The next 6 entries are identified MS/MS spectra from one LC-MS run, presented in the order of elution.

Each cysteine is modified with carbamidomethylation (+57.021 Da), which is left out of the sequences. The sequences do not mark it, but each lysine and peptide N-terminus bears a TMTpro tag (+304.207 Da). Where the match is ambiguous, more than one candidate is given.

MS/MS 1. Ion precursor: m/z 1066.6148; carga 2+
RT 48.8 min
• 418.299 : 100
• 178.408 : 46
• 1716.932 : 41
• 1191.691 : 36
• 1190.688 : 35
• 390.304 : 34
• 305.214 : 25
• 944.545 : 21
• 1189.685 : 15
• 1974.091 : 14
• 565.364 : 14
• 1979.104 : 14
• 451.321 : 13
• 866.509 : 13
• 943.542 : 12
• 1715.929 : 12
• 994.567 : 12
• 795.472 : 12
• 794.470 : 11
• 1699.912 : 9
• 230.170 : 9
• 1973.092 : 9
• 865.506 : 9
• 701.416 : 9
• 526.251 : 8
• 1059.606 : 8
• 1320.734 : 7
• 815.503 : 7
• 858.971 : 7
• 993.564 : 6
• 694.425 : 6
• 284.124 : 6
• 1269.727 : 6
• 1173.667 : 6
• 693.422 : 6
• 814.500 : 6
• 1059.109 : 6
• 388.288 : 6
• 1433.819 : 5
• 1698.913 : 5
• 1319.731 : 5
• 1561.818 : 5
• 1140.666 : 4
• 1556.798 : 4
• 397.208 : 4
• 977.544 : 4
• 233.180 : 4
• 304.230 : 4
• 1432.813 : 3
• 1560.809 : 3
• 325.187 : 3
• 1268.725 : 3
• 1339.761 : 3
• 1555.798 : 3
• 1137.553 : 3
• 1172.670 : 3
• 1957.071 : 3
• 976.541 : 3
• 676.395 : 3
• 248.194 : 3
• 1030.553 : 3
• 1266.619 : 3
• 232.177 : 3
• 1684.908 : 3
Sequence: LPGELEPVQATQNK 99%
Mods: only the fixed ones | Mass error: +0.8 ppm | Matched intensity: 41% | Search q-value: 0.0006 | Source protein: Eukaryotic translation initiation factor 3 subunit G (EIF3G, O75821) | Protein positions: 196-209 | Organism: Homo sapiens
Fragment matches:
• 418.299 : 100 b1
• 178.408 : 46 unknown
• 1716.932 : 41 unknown
• 1191.691 : 36 unknown
• 1190.688 : 35 unknown
• 390.304 : 34 a1
• 305.214 : 25 intact tag
• 944.545 : 21 unknown
• 1189.685 : 15 y8
• 1974.091 : 14 unknown
• 565.364 : 14 y2
• 1979.104 : 14 unknown
• 451.321 : 13 y1
• 866.509 : 13 unknown
• 943.542 : 12 b6
• 1715.929 : 12 unknown
• 994.567 : 12 unknown
• 795.472 : 12 unknown
• 794.470 : 11 y4
• 1699.912 : 9 unknown
• 230.170 : 9 unknown
• 1973.092 : 9 unknown
• 865.506 : 9 y5
• 701.416 : 9 b4
• 526.251 : 8 int(PGELE)
• 1059.606 : 8 unknown
• 1320.734 : 7 unknown
• 815.503 : 7 unknown
• 858.971 : 7 unknown
• 993.564 : 6 y6
• 694.425 : 6 unknown
• 284.124 : 6 int(PGE)
• 1269.727 : 6 unknown
• 1173.667 : 6 unknown
• 693.422 : 6 y3
• 814.500 : 6 b5
• 1059.109 : 6 unknown
• 388.288 : 6 unknown
• 1433.819 : 5 unknown
• 1698.913 : 5 unknown
• 1319.731 : 5 unknown
• 1561.818 : 5 unknown
• 1140.666 : 4 unknown
• 1556.798 : 4 unknown
• 397.208 : 4 int(PGEL)
• 977.544 : 4 unknown
• 233.180 : 4 unknown
• 304.230 : 4 unknown
• 1432.813 : 3 unknown
• 1560.809 : 3 unknown
• 325.187 : 3 int(PVQ)
• 1268.725 : 3 unknown
• 1339.761 : 3 unknown
• 1555.798 : 3 unknown
• 1137.553 : 3 unknown
• 1172.670 : 3 y8-NH3
• 1957.071 : 3 unknown
• 976.541 : 3 y6-NH3
• 676.395 : 3 y3-NH3
• 248.194 : 3 unknown
• 1030.553 : 3 unknown
• 1266.619 : 3 unknown
• 232.177 : 3 unknown
• 1684.908 : 3 unknown

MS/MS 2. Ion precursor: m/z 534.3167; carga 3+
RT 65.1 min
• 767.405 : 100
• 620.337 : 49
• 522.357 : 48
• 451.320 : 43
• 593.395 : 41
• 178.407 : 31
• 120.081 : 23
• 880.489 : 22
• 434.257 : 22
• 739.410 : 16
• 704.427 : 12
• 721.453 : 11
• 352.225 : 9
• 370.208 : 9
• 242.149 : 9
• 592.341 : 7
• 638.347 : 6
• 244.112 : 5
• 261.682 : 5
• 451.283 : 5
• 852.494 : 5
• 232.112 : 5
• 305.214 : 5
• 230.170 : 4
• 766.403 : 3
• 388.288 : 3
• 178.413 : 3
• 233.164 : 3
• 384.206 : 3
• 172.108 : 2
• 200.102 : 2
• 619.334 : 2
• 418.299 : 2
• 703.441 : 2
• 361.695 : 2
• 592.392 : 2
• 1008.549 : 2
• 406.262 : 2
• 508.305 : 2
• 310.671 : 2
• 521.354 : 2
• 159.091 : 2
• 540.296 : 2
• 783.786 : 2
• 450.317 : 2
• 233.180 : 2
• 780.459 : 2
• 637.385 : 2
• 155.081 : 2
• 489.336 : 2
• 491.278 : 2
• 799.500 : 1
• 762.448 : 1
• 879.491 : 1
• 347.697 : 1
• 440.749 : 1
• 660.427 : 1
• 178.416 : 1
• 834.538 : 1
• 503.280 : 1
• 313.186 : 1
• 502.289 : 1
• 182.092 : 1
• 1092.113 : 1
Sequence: EWFLQAAK 99%
Mods: only the fixed ones | Mass error: +0.8 ppm | Matched intensity: 76% | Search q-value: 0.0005 | Source protein: Glucose-6-phosphate isomerase (GPI, P06744) | Protein positions: 227-234 | Organism: Homo sapiens
Fragment matches:
• 767.405 : 100 b3
• 620.337 : 49 b2
• 522.357 : 48 y2
• 451.320 : 43 y1
• 593.395 : 41 y3
• 178.407 : 31 unknown
• 120.081 : 23 imm(F)
• 880.489 : 22 b4
• 434.257 : 22 b1
• 739.410 : 16 a3
• 704.427 : 12 y4-NH3
• 721.453 : 11 y4
• 352.225 : 9 unknown
• 370.208 : 9 unknown
• 242.149 : 9 int(LQ)
• 592.341 : 7 a2
• 638.347 : 6 unknown
• 244.112 : 5 unknown
• 261.682 : 5 y2²⁺
• 451.283 : 5 unknown
• 852.494 : 5 a4
• 232.112 : 5 unknown
• 305.214 : 5 intact tag
• 230.170 : 4 unknown
• 766.403 : 3 unknown
• 388.288 : 3 unknown
• 178.413 : 3 unknown
• 233.164 : 3 unknown
• 384.206 : 3 unknown
• 172.108 : 2 int(QA-CO)
• 200.102 : 2 int(QA)
• 619.334 : 2 unknown
• 418.299 : 2 unknown
• 703.441 : 2 y4-H2O
• 361.695 : 2 unknown
• 592.392 : 2 unknown
• 1008.549 : 2 b5
• 406.262 : 2 a1
• 508.305 : 2 unknown
• 310.671 : 2 unknown
• 521.354 : 2 unknown
• 159.091 : 2 imm(W)
• 540.296 : 2 unknown
• 783.786 : 2 unknown
• 450.317 : 2 unknown
• 233.180 : 2 unknown
• 780.459 : 2 unknown
• 637.385 : 2 unknown
• 155.081 : 2 unknown
• 489.336 : 2 unknown
• 491.278 : 2 unknown
• 799.500 : 1 unknown
• 762.448 : 1 unknown
• 879.491 : 1 unknown
• 347.697 : 1 unknown
• 440.749 : 1 unknown
• 660.427 : 1 unknown
• 178.416 : 1 unknown
• 834.538 : 1 y5
• 503.280 : 1 unknown
• 313.186 : 1 int(LQA)
• 502.289 : 1 unknown
• 182.092 : 1 unknown
• 1092.113 : 1 unknown

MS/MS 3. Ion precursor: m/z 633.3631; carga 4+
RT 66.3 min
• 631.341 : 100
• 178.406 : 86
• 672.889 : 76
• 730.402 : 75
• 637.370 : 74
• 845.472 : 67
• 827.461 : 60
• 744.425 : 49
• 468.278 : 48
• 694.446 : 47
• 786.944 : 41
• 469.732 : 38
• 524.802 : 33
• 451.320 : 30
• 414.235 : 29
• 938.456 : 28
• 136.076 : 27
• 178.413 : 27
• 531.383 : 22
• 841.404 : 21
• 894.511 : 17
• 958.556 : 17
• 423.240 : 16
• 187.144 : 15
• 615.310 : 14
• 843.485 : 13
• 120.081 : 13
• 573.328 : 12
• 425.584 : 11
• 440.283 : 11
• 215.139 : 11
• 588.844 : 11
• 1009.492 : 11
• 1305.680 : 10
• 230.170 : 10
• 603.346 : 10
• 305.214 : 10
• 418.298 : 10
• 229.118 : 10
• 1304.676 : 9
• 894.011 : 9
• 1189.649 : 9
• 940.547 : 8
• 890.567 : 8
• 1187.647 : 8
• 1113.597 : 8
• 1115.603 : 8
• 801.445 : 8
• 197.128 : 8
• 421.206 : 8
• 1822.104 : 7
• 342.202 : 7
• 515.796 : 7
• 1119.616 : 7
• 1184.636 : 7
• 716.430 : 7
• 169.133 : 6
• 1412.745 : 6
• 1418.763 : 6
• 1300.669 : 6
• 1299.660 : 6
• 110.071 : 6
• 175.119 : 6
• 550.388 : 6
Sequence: YYITIIDAPGHRDFIK 99%
Mods: only the fixed ones | Mass error: -0.3 ppm | Matched intensity: 63% | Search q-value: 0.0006 | Source protein: Elongation factor 1-alpha 2 (EEF1A2, Q05639) | Protein positions: 85-100 | Organism: Homo sapiens
Fragment matches:
• 631.341 : 100 b2
• 178.406 : 86 unknown
• 672.889 : 76 y9²⁺
• 730.402 : 75 y10²⁺
• 637.370 : 74 y8²⁺
• 845.472 : 67 b4
• 827.461 : 60 b4-H2O
• 744.425 : 49 b3
• 468.278 : 48 b1
• 694.446 : 47 y3-NH3
• 786.944 : 41 y11²⁺
• 469.732 : 38 unknown
• 524.802 : 33 unknown
• 451.320 : 30 y1
• 414.235 : 29 unknown
• 938.456 : 28 unknown
• 136.076 : 27 imm(Y)
• 178.413 : 27 unknown
• 531.383 : 22 unknown
• 841.404 : 21 unknown
• 894.511 : 17 y13²⁺ iso1
• 958.556 : 17 b5
• 423.240 : 16 unknown
• 187.144 : 15 int(IT-CO)
• 615.310 : 14 unknown
• 843.485 : 13 y12²⁺
• 120.081 : 13 imm(F)
• 573.328 : 12 unknown
• 425.584 : 11 unknown
• 440.283 : 11 a1
• 215.139 : 11 int(IT)
• 588.844 : 11 y7²⁺
• 1009.492 : 11 unknown
• 1305.680 : 10 unknown
• 230.170 : 10 unknown
• 603.346 : 10 a2
• 305.214 : 10 intact tag
• 418.298 : 10 unknown
• 229.118 : 10 int(ID)
• 1304.676 : 9 unknown
• 894.011 : 9 y13²⁺
• 1189.649 : 9 unknown
• 940.547 : 8 b5-H2O
• 890.567 : 8 unknown
• 1187.647 : 8 unknown
• 1113.597 : 8 unknown
• 1115.603 : 8 unknown
• 801.445 : 8 unknown
• 197.128 : 8 int(IT-H2O)
• 421.206 : 8 unknown
• 1822.104 : 7 unknown
• 342.202 : 7 int(IID)
• 515.796 : 7 unknown
• 1119.616 : 7 unknown
• 1184.636 : 7 unknown
• 716.430 : 7 a3
• 169.133 : 6 unknown
• 1412.745 : 6 unknown
• 1418.763 : 6 unknown
• 1300.669 : 6 unknown
• 1299.660 : 6 unknown
• 110.071 : 6 imm(H)
• 175.119 : 6 unknown
• 550.388 : 6 unknown

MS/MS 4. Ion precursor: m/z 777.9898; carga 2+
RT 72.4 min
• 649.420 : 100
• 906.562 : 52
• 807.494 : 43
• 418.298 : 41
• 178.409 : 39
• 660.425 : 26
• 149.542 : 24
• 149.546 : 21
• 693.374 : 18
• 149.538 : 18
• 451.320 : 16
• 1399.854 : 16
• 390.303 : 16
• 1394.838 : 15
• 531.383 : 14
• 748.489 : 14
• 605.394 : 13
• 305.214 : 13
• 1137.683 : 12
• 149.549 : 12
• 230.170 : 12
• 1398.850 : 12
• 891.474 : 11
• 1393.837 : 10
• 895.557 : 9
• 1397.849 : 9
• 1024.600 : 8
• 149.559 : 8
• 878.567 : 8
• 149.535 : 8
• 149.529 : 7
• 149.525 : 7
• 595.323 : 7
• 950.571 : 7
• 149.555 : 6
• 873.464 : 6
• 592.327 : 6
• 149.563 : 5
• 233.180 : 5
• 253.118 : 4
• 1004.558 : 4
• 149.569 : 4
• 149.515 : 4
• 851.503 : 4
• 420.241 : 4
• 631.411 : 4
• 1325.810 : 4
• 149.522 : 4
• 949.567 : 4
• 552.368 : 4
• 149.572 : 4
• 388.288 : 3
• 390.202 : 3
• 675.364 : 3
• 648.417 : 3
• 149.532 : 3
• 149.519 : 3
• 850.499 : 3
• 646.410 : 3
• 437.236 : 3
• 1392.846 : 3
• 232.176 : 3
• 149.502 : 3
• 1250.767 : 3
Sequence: IIEFVPTK 99%
Mods: only the fixed ones | Mass error: -1.8 ppm | Matched intensity: 51% | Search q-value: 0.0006 | Source protein: Acetyl-CoA carboxylase 1 (ACACA, Q13085) | Protein positions: 1922-1929 | Organism: Homo sapiens
Fragment matches:
• 649.420 : 100 y3
• 906.562 : 52 b5
• 807.494 : 43 b4
• 418.298 : 41 b1
• 178.409 : 39 unknown
• 660.425 : 26 b3
• 149.542 : 24 unknown
• 149.546 : 21 unknown
• 693.374 : 18 unknown
• 149.538 : 18 unknown
• 451.320 : 16 y1
• 1399.854 : 16 unknown
• 390.303 : 16 a1
• 1394.838 : 15 unknown
• 531.383 : 14 b2
• 748.489 : 14 y4
• 605.394 : 13 unknown
• 305.214 : 13 intact tag
• 1137.683 : 12 y7
• 149.549 : 12 unknown
• 230.170 : 12 unknown
• 1398.850 : 12 unknown
• 891.474 : 11 unknown
• 1393.837 : 10 unknown
• 895.557 : 9 y5
• 1397.849 : 9 unknown
• 1024.600 : 8 y6
• 149.559 : 8 unknown
• 878.567 : 8 a5
• 149.535 : 8 unknown
• 149.529 : 7 unknown
• 149.525 : 7 unknown
• 595.323 : 7 unknown
• 950.571 : 7 unknown
• 149.555 : 6 unknown
• 873.464 : 6 unknown
• 592.327 : 6 unknown
• 149.563 : 5 unknown
• 233.180 : 5 unknown
• 253.118 : 4 unknown
• 1004.558 : 4 unknown
• 149.569 : 4 unknown
• 149.515 : 4 unknown
• 851.503 : 4 unknown
• 420.241 : 4 unknown
• 631.411 : 4 y3-H2O
• 1325.810 : 4 unknown
• 149.522 : 4 unknown
• 949.567 : 4 unknown
• 552.368 : 4 y2
• 149.572 : 4 unknown
• 388.288 : 3 unknown
• 390.202 : 3 int(IEF)
• 675.364 : 3 unknown
• 648.417 : 3 unknown
• 149.532 : 3 unknown
• 149.519 : 3 unknown
• 850.499 : 3 unknown
• 646.410 : 3 unknown
• 437.236 : 3 unknown
• 1392.846 : 3 unknown
• 232.176 : 3 unknown
• 149.502 : 3 unknown
• 1250.767 : 3 unknown

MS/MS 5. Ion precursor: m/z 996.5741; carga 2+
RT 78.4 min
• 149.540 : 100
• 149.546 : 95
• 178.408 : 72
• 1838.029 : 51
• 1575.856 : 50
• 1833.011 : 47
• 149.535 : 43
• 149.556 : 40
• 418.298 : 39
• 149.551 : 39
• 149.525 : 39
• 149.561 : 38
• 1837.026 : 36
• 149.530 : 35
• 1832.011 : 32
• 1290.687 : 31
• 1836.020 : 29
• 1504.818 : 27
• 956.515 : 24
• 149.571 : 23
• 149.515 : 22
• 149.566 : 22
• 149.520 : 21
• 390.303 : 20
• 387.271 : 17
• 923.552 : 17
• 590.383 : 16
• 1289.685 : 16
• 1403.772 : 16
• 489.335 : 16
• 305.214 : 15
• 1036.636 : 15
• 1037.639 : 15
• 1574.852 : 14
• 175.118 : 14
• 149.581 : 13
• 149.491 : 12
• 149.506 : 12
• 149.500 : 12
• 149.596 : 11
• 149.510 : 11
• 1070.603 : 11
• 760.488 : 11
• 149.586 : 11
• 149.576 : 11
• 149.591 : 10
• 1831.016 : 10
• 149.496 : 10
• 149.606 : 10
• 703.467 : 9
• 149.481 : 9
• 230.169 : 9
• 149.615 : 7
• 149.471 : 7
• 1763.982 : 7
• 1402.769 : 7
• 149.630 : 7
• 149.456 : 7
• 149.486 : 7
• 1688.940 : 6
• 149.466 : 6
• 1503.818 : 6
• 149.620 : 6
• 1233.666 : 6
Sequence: IATLGYLPTQQDVLR 99%
Mods: only the fixed ones | Mass error: -2.0 ppm | Matched intensity: 19% | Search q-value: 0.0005 | Source protein: Guanine nucleotide-binding protein subunit alpha-11 (GNA11, P29992) | Protein positions: 167-181 | Organism: Homo sapiens
Fragment matches:
• 149.540 : 100 unknown
• 149.546 : 95 unknown
• 178.408 : 72 unknown
• 1838.029 : 51 unknown
• 1575.856 : 50 unknown
• 1833.011 : 47 unknown
• 149.535 : 43 unknown
• 149.556 : 40 unknown
• 418.298 : 39 b1
• 149.551 : 39 unknown
• 149.525 : 39 unknown
• 149.561 : 38 unknown
• 1837.026 : 36 unknown
• 149.530 : 35 unknown
• 1832.011 : 32 unknown
• 1290.687 : 31 unknown
• 1836.020 : 29 unknown
• 1504.818 : 27 unknown
• 956.515 : 24 y8
• 149.571 : 23 unknown
• 149.515 : 22 unknown
• 149.566 : 22 unknown
• 149.520 : 21 unknown
• 390.303 : 20 a1
• 387.271 : 17 y3
• 923.552 : 17 b6
• 590.383 : 16 b3
• 1289.685 : 16 y11
• 1403.772 : 16 unknown
• 489.335 : 16 b2
• 305.214 : 15 intact tag
• 1036.636 : 15 b7
• 1037.639 : 15 b7 iso1
• 1574.852 : 14 y14
• 175.118 : 14 y1
• 149.581 : 13 unknown
• 149.491 : 12 unknown
• 149.506 : 12 unknown
• 149.500 : 12 unknown
• 149.596 : 11 unknown
• 149.510 : 11 unknown
• 1070.603 : 11 unknown
• 760.488 : 11 b5
• 149.586 : 11 unknown
• 149.576 : 11 unknown
• 149.591 : 10 unknown
• 1831.016 : 10 unknown
• 149.496 : 10 unknown
• 149.606 : 10 unknown
• 703.467 : 9 b4
• 149.481 : 9 unknown
• 230.169 : 9 unknown
• 149.615 : 7 unknown
• 149.471 : 7 unknown
• 1763.982 : 7 unknown
• 1402.769 : 7 y12
• 149.630 : 7 unknown
• 149.456 : 7 unknown
• 149.486 : 7 unknown
• 1688.940 : 6 unknown
• 149.466 : 6 unknown
• 1503.818 : 6 y13
• 149.620 : 6 unknown
• 1233.666 : 6 unknown

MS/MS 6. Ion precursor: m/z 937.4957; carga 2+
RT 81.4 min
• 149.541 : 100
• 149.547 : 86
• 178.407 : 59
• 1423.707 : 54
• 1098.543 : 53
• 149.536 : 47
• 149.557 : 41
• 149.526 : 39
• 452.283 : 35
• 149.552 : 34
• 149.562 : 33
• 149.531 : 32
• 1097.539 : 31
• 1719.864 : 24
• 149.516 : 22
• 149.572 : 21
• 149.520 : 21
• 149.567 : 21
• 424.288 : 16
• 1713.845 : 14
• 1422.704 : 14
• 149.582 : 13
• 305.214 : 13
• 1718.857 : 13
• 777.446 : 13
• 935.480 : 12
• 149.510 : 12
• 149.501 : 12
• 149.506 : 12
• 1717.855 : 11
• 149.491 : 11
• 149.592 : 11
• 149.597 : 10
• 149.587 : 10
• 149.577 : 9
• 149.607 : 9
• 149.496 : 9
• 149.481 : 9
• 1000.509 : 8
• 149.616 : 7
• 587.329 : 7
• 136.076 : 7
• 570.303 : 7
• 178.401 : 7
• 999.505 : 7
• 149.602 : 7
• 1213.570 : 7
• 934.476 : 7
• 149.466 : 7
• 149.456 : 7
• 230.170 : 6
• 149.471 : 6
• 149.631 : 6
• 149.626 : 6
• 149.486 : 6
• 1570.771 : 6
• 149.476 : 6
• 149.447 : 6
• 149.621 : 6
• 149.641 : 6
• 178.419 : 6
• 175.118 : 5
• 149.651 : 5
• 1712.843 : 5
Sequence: FPIDYPYSPPAFR 90%
Mods: only the fixed ones | Mass error: +1.8 ppm | Matched intensity: 14% | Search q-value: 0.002 | Source protein: Ubiquitin-conjugating enzyme E2 R1 (CDC34, P49427) | Protein positions: 64-76 | Organism: Homo sapiens
Fragment matches:
• 149.541 : 100 unknown
• 149.547 : 86 unknown
• 178.407 : 59 unknown
• 1423.707 : 54 unknown
• 1098.543 : 53 unknown
• 149.536 : 47 unknown
• 149.557 : 41 unknown
• 149.526 : 39 unknown
• 452.283 : 35 b1
• 149.552 : 34 unknown
• 149.562 : 33 unknown
• 149.531 : 32 unknown
• 1097.539 : 31 y9
• 1719.864 : 24 unknown
• 149.516 : 22 unknown
• 149.572 : 21 unknown
• 149.520 : 21 unknown
• 149.567 : 21 unknown
• 424.288 : 16 a1
• 1713.845 : 14 unknown
• 1422.704 : 14 y12
• 149.582 : 13 unknown
• 305.214 : 13 intact tag
• 1718.857 : 13 unknown
• 777.446 : 13 b4
• 935.480 : 12 unknown
• 149.510 : 12 unknown
• 149.501 : 12 unknown
• 149.506 : 12 unknown
• 1717.855 : 11 unknown
• 149.491 : 11 unknown
• 149.592 : 11 unknown
• 149.597 : 10 unknown
• 149.587 : 10 unknown
• 149.577 : 9 unknown
• 149.607 : 9 unknown
• 149.496 : 9 unknown
• 149.481 : 9 unknown
• 1000.509 : 8 unknown
• 149.616 : 7 unknown
• 587.329 : 7 y5
• 136.076 : 7 imm(Y)
• 570.303 : 7 y5-NH3
• 178.401 : 7 unknown
• 999.505 : 7 unknown
• 149.602 : 7 unknown
• 1213.570 : 7 unknown
• 934.476 : 7 y8
• 149.466 : 7 unknown
• 149.456 : 7 unknown
• 230.170 : 6 unknown
• 149.471 : 6 unknown
• 149.631 : 6 unknown
• 149.626 : 6 unknown
• 149.486 : 6 unknown
• 1570.771 : 6 unknown
• 149.476 : 6 unknown
• 149.447 : 6 unknown
• 149.621 : 6 unknown
• 149.641 : 6 unknown
• 178.419 : 6 unknown
• 175.118 : 5 y1
• 149.651 : 5 unknown
• 1712.843 : 5 unknown

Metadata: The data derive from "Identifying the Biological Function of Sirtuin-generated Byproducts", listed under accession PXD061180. The origin of the sample is Homo sapiens. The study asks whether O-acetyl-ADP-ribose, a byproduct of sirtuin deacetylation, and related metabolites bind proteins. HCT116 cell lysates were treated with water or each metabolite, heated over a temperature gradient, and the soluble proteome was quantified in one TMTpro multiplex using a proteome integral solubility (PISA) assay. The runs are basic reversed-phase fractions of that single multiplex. Sample details: strain: HCT116; material: cell lysate; extract: soluble fraction after 48-58 °C heat gradient; multiplexed treatments: water control, O-acetyl-ADP-ribose, ADP-ribose, nicotinamide, NAD, AMP (1 mM each). For digestion, trypsin was used. Acquisition: HCD on Orbitrap Fusion Lumos.